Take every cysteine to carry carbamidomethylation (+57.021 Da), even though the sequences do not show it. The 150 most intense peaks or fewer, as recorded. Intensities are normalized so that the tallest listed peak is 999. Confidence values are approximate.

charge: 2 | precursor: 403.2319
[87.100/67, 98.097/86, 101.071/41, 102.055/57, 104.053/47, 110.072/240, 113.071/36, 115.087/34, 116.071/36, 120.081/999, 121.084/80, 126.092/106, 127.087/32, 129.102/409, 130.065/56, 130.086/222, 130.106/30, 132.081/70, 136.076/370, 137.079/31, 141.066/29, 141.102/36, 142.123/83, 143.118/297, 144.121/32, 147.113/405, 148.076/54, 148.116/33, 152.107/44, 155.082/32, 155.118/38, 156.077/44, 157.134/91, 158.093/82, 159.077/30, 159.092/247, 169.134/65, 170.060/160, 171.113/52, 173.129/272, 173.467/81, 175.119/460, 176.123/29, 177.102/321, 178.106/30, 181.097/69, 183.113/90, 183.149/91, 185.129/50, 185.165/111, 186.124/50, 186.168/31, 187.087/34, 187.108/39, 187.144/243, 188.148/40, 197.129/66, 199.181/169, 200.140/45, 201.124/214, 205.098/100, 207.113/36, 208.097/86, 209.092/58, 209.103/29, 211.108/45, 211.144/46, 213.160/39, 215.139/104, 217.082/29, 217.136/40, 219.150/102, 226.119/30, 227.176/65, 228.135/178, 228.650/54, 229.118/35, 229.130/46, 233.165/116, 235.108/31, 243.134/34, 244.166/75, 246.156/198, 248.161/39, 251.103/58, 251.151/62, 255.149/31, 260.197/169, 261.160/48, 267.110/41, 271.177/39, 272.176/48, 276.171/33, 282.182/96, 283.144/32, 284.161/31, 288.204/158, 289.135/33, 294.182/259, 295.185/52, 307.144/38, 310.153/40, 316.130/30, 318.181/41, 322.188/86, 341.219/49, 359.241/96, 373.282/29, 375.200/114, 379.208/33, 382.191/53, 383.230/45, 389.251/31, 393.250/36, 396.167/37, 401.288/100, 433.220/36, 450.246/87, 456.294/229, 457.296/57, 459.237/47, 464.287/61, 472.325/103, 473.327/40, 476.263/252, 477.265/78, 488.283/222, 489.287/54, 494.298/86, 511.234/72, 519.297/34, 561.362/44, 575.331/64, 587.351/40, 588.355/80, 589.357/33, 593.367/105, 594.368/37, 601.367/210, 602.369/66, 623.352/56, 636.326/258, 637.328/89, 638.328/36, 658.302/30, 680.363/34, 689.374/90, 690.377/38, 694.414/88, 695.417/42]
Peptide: GFLLEAR
Confidence: possible
Alternatives: FGLNNIK (unlikely)
Another sequence also explains some of the peaks.
Neutral mass: 804.449 Da
Annotation under the best match: y1 at 175.119; y2 at 246.156; y3 at 375.200; y4 at 488.283; y5 at 601.367; b2 at 205.098; b3 at 318.181; y1-NH3 at 158.093; y2-NH3 at 229.130; b2-H2O at 187.087; a2 at 177.102; imm. E at 102.055; imm. F at 120.081; imm. F iso1 at 121.084; y1 iso1 at 176.123; a2 iso1 at 178.106; y4 iso1 at 489.287; y5 iso1 at 602.369

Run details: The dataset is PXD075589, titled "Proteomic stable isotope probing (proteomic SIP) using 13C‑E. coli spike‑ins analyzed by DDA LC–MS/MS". Sample details: organism: mouse gut microbiome with Escherichia coli spike-in; material: feces peptides spiked with E. coli peptides; treatment: 13C-labeled E. coli peptide spike-in; dose: 2 atom% 13C. Digestion was done with trypsin. MS2 spectra: HCD, acquired on Orbitrap Fusion.